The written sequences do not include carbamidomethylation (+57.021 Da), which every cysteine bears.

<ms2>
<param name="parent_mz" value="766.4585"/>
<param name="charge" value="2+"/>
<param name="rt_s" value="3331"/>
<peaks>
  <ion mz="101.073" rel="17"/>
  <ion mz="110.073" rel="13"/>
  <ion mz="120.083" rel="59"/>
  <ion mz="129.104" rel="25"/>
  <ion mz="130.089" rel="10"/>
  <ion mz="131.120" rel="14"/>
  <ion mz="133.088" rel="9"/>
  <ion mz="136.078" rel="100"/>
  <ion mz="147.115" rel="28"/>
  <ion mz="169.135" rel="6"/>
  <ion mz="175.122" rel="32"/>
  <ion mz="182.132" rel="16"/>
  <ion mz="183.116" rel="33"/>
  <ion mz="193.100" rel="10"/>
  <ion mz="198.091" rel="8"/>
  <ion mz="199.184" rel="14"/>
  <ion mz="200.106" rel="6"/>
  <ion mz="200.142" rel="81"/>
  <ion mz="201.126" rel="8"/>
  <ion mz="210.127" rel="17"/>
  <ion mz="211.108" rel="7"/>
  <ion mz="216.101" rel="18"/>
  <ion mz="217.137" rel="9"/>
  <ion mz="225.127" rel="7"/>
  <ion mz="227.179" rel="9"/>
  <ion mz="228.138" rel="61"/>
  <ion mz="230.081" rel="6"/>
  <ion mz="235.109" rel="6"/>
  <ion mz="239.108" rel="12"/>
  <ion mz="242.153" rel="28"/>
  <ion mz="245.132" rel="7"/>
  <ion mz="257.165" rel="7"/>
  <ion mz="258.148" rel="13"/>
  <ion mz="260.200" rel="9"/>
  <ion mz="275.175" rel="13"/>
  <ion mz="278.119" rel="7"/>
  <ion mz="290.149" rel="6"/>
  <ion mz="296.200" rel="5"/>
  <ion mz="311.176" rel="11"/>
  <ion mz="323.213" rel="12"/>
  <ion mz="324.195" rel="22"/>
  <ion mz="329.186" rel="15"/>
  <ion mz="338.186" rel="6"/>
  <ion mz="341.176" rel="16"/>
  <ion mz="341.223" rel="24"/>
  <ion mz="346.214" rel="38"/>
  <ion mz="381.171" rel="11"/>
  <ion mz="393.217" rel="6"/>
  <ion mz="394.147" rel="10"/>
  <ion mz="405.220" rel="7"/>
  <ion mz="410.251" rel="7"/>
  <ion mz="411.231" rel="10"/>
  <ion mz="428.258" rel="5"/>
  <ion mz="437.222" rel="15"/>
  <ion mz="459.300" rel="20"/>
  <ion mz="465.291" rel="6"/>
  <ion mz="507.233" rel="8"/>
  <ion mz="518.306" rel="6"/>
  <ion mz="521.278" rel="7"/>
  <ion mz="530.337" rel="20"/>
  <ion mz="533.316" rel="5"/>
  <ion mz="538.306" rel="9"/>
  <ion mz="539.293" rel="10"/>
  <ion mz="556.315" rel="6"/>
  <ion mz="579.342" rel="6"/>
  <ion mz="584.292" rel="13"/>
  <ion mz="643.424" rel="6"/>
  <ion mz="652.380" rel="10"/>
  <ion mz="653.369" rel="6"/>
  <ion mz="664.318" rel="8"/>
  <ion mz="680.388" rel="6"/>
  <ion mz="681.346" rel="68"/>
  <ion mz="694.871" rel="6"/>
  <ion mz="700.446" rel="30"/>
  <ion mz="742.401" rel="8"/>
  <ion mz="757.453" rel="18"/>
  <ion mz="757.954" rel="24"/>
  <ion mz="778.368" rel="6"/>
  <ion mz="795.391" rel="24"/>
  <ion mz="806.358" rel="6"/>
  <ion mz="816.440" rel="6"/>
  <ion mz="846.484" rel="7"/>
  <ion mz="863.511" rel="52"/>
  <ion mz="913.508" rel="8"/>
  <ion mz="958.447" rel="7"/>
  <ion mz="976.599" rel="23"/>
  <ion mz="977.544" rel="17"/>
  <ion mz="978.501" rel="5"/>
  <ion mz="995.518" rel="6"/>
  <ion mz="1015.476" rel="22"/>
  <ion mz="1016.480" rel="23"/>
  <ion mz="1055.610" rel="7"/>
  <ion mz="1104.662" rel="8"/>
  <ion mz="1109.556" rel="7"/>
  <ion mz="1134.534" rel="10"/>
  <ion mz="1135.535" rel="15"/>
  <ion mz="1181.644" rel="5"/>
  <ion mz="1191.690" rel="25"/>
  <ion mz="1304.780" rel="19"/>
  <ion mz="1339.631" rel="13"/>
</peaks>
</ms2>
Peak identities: a1 (101.07), y1-H2O (129.10), y1-NH3 (130.09), imm Y (136.08), y1 (147.12), internal-LS-H2O (183.12), internal-SQ-H2O (198.09), internal-AQ (200.11), a2 (200.14), internal-LS (201.13), b2-H2O (210.13), b2-NH3 (211.11), internal-SQ (216.10), b2 (228.14), y2-H2O (257.17), y2-NH3 (258.15), y2 (275.18), b3-H2O (323.21), b3-NH3 (324.20), y3-NH3 (329.19), b3 (341.22), y3 (346.21), internal-QIY (405.22), b4-NH3 (411.23), b4 (428.26), y4 (459.30), y5 (530.34), b5-H2O (538.31), b5-NH3 (539.29), b5 (556.32), y6 (643.42), b6-NH3 (652.38), y7 (700.45), precursor-H2O++ (757.45), precursor-H2O++ isotope (757.95), y8-NH3 (846.48), y8 (863.51), y9 (976.60), b10-H2O (1055.61), y10 (1104.66), y11 (1191.69), y12 (1304.78)
Call: QVLSQIYGLAIAQK
How sure: 99%
Close rivals: n/a
Mods: none | Chemical formula: C70H118N18O20 | Precursor mass error: +16.6 ppm | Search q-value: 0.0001 | Protein: DNA mismatch repair protein MutL (mutL, A0A2X0S420) | Protein positions: 206-219 | Species: Brochothrix thermosphacta | Precursor neutral mass: 1530.902 Da | Residues the ladder does not order: Q1-V2
Probable second peptide in the scan: LQVTHYYNDFGYDPFFDR (3+), giving y1 (175.12), b2 (242.15), y2 (290.15), y3 (437.22), y4 (584.29), y5 (681.35), b6 (742.40), b9 (1134.53)

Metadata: Sample conditions: material: bacterial cells; medium: meat simulation medium; time: exponential growth phase. The proteins had been digested by trypsin. MS/MS on Q Exactive HF-X, fragmentation by HCD.